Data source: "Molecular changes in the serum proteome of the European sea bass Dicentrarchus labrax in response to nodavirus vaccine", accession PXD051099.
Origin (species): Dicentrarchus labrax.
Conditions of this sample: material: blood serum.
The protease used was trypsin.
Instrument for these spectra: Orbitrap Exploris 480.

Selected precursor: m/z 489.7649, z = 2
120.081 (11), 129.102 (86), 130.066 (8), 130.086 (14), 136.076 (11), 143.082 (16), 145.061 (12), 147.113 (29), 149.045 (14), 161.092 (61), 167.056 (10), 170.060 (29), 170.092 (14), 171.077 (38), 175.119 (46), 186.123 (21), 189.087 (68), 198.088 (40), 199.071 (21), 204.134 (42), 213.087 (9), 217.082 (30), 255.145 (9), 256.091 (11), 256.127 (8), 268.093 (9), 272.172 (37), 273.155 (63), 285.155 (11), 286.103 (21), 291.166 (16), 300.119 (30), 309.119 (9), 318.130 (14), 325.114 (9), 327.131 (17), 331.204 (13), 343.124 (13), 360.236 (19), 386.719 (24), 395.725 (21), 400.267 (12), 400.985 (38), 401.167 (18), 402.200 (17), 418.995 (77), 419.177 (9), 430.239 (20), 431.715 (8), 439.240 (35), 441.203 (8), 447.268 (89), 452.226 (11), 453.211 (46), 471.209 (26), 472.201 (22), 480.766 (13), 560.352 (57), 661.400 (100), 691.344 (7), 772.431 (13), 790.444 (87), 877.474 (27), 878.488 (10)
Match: TSETISGKR, 0.99
Modified residues: none; Theoretical neutral mass: 977.5142 Da; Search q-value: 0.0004; Peptide ends: one end was not made by the enzyme; Order not fixed by the main ion series: G7-K8
What each peak is: 175.119: y1 +R; 360.236: y3 +GK; 447.268: y4 +S; 560.352: y5 +I; 661.400: y6 +T; 331.204: y6++; 790.444: y7 +E; 395.725: y7++; 877.474: y8 +S; 439.240: y8++; 189.087: b2 +TS; 318.130: b3 +E; 419.177: b4 +T; 430.239: y4-NH3; 772.431: y7-H2O; 386.719: y7-H2O++; 171.077: b2-H2O; 300.119: b3-H2O; 401.167: b4-H2O; 161.092: a2; 145.061: int(SG); 186.123: int(GK); 199.071: int(SE-H2O); 217.082: int(SE); 255.145: int(SGK-H2O); 273.155: int(SGK)